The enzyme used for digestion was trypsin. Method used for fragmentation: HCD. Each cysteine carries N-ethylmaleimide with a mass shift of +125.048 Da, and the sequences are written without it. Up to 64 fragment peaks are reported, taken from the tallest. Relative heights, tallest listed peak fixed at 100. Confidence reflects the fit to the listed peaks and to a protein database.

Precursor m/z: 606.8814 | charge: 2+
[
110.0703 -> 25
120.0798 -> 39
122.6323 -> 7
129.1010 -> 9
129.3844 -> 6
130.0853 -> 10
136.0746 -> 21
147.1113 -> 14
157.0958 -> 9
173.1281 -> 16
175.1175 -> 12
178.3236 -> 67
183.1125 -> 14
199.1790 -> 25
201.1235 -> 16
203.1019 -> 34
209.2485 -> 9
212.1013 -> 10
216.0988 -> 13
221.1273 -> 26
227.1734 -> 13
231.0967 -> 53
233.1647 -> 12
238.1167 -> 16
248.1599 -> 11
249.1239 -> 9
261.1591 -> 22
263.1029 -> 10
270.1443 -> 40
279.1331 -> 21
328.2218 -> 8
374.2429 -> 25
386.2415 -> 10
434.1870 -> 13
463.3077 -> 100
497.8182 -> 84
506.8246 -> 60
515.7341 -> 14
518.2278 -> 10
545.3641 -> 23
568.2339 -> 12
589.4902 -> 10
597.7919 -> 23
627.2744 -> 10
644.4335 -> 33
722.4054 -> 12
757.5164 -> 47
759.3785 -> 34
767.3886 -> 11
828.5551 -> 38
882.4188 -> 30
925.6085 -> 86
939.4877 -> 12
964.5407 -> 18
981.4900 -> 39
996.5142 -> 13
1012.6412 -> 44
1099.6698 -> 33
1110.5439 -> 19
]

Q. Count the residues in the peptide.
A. 12 residues.

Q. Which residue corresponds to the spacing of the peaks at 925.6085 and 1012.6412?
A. Gap of 87.0327 observed, consistent with residue mass 87.0320 for serine (S).

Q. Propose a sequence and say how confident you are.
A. LSSPALVALLTK
Est. probability: 0.99
Competing matches: none

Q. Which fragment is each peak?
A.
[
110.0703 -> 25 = none
120.0798 -> 39 = none
122.6323 -> 7 = none
129.1010 -> 9 = y(1)-H2O
129.3844 -> 6 = none
130.0853 -> 10 = y(1)-NH3
136.0746 -> 21 = none
147.1113 -> 14 = y(1)
157.0958 -> 9 = none
173.1281 -> 16 = a(2)
175.1175 -> 12 = none
178.3236 -> 67 = none
183.1125 -> 14 = b(2)-H2O
199.1790 -> 25 = int(LL-CO)
201.1235 -> 16 = b(2)
203.1019 -> 34 = none
209.2485 -> 9 = none
212.1013 -> 10 = none
216.0988 -> 13 = none
221.1273 -> 26 = none
227.1734 -> 13 = int(LL)
231.0967 -> 53 = none
233.1647 -> 12 = none
238.1167 -> 16 = none
248.1599 -> 11 = y(2)
249.1239 -> 9 = none
261.1591 -> 22 = none
263.1029 -> 10 = none
270.1443 -> 40 = b(3)-H2O
279.1331 -> 21 = none
328.2218 -> 8 = int(LLT)
374.2429 -> 25 = none
386.2415 -> 10 = none
434.1870 -> 13 = none
463.3077 -> 100 = y(9)²⁺
497.8182 -> 84 = y(10)-H2O²⁺
506.8246 -> 60 = y(10)²⁺
515.7341 -> 14 = none
518.2278 -> 10 = none
545.3641 -> 23 = y(5)
568.2339 -> 12 = none
589.4902 -> 10 = none
597.7919 -> 23 = none
627.2744 -> 10 = none
644.4335 -> 33 = y(6)
722.4054 -> 12 = none
757.5164 -> 47 = y(7)
759.3785 -> 34 = none
767.3886 -> 11 = none
828.5551 -> 38 = y(8)
882.4188 -> 30 = none
925.6085 -> 86 = y(9)
939.4877 -> 12 = none
964.5407 -> 18 = none
981.4900 -> 39 = none
996.5142 -> 13 = none
1012.6412 -> 44 = y(10)
1099.6698 -> 33 = y(11)
1110.5439 -> 19 = none
]

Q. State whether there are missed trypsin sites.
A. Count: 0.

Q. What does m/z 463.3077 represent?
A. The identity of the m/z 463.3077 peak is y(9)²⁺: the last 9 residues (PALVALLTK), charge 2+.